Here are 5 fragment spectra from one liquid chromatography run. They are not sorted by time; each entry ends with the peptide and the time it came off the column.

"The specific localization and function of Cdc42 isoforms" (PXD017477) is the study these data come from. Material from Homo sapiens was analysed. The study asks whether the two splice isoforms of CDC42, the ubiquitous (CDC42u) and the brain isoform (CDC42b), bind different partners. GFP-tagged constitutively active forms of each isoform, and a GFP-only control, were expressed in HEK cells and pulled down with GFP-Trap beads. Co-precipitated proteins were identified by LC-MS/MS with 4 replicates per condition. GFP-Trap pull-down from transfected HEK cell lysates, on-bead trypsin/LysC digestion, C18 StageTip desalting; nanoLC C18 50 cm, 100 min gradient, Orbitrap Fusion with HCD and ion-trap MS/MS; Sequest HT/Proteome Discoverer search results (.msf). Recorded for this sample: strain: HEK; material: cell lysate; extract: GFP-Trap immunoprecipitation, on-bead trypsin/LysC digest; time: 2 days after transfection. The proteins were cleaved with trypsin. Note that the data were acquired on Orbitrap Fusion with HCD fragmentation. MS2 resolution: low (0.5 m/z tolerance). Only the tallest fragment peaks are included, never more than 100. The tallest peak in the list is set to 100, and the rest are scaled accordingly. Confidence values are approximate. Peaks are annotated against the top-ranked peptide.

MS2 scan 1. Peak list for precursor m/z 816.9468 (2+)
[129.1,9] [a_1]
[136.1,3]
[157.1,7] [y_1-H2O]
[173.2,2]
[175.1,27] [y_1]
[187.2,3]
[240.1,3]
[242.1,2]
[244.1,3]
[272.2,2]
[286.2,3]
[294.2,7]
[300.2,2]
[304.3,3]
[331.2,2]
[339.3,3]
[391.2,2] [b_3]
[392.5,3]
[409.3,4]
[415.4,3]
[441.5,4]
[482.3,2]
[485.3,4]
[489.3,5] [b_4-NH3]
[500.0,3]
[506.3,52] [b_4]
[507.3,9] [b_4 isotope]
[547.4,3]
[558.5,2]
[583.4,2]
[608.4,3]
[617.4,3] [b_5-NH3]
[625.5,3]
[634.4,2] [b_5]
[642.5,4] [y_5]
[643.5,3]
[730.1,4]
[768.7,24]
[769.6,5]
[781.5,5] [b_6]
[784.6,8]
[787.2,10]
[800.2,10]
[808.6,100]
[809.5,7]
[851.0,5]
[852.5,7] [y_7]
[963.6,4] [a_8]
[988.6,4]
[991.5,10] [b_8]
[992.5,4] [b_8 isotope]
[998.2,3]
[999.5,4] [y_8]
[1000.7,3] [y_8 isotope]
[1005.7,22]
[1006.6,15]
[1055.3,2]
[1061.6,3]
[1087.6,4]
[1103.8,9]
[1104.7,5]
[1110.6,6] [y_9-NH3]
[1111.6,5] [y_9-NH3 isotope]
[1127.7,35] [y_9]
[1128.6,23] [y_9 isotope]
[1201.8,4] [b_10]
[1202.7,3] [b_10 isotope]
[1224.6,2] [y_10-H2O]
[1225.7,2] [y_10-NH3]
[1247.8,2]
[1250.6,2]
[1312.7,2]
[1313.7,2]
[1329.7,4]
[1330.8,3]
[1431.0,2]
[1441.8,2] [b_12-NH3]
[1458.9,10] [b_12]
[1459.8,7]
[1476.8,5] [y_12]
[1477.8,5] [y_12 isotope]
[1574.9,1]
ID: RFSDQFPLPLKER
P(correct): 0.99
tR = 44.3 min

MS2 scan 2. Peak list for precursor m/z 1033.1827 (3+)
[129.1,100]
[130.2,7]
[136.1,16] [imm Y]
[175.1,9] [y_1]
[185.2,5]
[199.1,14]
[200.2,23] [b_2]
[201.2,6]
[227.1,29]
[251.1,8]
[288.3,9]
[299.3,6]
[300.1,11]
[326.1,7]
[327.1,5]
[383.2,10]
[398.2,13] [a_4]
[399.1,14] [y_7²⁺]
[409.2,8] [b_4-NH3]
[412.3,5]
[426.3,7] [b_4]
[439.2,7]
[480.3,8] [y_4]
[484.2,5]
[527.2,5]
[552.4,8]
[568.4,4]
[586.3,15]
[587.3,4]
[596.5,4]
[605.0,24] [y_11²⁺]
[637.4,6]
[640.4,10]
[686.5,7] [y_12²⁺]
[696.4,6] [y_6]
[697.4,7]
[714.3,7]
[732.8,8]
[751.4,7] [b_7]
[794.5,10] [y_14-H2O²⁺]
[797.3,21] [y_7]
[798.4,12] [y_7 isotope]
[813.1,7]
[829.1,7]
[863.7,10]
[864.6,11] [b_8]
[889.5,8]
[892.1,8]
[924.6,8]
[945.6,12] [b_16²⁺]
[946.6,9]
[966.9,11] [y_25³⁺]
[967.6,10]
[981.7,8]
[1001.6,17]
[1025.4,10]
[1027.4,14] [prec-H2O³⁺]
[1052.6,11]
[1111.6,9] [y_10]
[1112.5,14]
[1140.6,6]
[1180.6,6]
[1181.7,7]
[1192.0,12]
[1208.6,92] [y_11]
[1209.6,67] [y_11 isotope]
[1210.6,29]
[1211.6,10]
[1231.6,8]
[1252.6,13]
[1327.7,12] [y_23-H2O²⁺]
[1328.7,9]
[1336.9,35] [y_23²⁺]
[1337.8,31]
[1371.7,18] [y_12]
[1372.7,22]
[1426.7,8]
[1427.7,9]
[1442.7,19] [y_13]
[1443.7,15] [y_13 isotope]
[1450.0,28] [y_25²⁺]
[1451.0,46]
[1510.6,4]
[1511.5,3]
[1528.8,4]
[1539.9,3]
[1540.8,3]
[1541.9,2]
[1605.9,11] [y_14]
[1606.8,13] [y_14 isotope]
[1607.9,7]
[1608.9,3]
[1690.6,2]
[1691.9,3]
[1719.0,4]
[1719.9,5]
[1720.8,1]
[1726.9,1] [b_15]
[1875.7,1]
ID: AKPEPDILEEEKIYAYPSNITSETGFR
P(correct): 0.99
tR = 69.4 min

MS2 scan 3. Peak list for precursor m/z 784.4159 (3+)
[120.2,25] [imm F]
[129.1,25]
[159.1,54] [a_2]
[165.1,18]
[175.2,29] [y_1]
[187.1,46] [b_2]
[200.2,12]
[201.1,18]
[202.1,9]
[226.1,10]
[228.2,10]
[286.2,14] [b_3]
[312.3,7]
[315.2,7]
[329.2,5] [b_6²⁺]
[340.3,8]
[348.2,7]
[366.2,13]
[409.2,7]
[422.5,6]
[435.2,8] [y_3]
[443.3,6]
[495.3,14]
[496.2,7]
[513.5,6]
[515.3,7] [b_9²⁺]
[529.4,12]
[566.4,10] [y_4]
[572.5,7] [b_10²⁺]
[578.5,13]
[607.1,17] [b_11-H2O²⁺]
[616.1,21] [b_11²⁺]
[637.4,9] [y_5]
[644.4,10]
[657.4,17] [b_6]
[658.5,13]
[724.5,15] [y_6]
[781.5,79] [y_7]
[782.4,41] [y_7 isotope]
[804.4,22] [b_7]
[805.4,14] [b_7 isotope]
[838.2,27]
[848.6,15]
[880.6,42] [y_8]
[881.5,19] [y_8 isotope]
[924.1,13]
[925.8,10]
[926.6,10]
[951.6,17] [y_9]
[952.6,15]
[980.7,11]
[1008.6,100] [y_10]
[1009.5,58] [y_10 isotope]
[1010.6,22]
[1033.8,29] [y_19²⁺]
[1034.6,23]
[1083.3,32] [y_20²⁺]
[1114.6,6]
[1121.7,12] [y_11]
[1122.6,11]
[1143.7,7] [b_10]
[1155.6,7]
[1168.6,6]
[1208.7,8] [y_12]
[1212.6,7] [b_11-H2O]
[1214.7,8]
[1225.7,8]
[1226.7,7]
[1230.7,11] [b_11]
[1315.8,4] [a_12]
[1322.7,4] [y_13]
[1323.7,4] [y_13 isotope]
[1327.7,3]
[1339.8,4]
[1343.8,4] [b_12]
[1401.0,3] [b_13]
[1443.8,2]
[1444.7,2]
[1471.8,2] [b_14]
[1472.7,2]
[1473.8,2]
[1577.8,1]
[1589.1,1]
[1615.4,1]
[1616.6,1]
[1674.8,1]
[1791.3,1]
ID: SVVSQRFPQNSIGAVGSAMFLR
P(correct): 0.99
tR = 71.5 min

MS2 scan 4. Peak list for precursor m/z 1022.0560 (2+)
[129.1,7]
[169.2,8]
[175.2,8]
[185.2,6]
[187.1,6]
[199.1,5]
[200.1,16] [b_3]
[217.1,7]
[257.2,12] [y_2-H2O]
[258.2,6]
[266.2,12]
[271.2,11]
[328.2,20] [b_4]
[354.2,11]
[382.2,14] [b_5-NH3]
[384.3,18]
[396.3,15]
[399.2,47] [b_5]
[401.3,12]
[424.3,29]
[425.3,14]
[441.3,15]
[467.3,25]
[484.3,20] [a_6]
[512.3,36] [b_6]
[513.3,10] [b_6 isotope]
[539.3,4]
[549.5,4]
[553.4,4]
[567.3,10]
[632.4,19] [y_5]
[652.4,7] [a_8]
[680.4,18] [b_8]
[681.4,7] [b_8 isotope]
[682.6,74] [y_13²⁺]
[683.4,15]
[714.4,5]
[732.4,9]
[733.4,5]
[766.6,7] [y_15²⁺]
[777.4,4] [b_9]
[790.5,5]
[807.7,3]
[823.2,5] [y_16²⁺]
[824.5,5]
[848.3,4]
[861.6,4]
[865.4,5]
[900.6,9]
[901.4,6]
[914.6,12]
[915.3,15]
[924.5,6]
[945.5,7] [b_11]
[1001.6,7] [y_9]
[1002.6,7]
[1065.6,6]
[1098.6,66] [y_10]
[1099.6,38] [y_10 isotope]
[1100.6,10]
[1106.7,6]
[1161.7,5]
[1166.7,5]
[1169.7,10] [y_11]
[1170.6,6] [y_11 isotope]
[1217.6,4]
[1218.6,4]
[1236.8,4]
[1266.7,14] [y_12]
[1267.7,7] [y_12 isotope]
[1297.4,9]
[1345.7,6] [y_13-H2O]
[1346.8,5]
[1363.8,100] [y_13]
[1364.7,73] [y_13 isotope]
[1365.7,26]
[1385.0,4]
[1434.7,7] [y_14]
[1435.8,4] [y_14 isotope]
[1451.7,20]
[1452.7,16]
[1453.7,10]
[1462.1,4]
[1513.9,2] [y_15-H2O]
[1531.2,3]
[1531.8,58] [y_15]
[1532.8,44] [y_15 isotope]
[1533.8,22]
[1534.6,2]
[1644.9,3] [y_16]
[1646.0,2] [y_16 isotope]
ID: AGAQALPAPPAPPGSQPFLQK
P(correct): 0.99
tR = 65.7 min

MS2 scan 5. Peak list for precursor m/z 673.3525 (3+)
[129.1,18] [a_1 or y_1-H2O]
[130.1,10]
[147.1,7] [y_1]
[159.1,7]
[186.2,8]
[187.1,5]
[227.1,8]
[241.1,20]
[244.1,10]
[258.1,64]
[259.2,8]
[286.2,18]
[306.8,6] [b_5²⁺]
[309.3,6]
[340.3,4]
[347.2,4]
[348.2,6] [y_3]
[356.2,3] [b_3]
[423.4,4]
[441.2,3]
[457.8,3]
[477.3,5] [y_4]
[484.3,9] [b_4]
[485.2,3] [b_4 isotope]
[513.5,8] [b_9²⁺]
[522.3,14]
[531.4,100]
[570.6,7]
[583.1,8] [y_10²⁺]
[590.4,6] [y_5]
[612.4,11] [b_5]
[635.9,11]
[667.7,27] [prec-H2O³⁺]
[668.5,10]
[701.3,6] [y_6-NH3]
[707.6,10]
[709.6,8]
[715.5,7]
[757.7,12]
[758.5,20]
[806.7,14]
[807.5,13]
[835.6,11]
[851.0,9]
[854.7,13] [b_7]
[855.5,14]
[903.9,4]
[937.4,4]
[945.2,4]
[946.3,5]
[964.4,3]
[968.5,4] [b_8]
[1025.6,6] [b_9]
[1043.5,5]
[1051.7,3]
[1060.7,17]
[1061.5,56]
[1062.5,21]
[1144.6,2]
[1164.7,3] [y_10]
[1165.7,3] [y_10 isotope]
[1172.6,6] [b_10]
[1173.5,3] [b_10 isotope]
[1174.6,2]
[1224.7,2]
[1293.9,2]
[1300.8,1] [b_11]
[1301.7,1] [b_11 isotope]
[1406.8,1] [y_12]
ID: RAQQQLENGFKQLENSK
P(correct): 0.99
tR = 18.2 min